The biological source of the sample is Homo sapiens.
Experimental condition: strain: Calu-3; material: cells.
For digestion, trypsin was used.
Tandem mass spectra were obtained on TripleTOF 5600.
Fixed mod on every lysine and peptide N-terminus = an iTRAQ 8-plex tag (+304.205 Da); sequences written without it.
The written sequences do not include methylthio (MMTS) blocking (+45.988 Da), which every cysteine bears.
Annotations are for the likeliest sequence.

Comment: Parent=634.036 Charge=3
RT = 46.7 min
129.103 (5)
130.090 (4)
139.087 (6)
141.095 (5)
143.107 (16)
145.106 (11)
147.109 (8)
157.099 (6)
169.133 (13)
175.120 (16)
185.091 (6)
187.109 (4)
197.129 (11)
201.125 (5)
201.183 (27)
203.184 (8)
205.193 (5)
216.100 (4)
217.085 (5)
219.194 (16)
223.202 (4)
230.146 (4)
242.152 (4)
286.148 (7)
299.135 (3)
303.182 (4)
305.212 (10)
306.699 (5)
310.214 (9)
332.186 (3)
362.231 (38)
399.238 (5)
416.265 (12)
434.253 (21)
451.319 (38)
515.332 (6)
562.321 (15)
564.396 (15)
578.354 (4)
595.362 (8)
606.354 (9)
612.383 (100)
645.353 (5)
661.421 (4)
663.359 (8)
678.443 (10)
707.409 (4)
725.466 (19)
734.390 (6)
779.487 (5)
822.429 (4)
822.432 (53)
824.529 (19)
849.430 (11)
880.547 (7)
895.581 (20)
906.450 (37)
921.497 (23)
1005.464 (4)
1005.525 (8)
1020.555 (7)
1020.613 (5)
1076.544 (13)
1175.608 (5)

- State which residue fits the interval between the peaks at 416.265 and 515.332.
  The interval measures 99.067 and matches valine (V), residue mass 99.068.

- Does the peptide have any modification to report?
  No, nothing to report.

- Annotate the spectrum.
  {"175.120": "y1", "303.182": "y2", "416.265": "y3", "515.332": "y4", "612.383": "y5", "306.699": "y5^2", "725.466": "y6", "824.529": "y7", "895.581": "y8", "434.253": "b1", "562.321": "b2", "663.359": "b3", "734.390": "b4", "849.430": "b5", "906.450": "b6", "1005.525": "b7", "1076.544": "b8", "1175.608": "b9", "286.148": "y2-17", "399.238": "y3-17", "595.362": "y5-17", "645.353": "b3-18", "129.103": "internal GV-28", "157.099": "internal GV", "169.133": "internal PV-28", "197.129": "internal PV", "242.152": "internal LQ", "310.214": "internal VIP", "305.212": "tag ion"}

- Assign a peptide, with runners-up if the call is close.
  EQTADGVAVIPVLQR (probable, 90%)

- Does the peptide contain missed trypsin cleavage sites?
  There are none.

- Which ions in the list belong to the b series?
  b1, b2, b3, b4, b5, b6, b7, b8 and b9.

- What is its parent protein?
  ADP-sugar pyrophosphatase (NUDT5, Q9UKK9), residues 56 to 70.

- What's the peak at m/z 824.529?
  You are looking at y7 at m/z 824.529, which corresponds to the last 7 residues (VIPVLQR), charge 1+.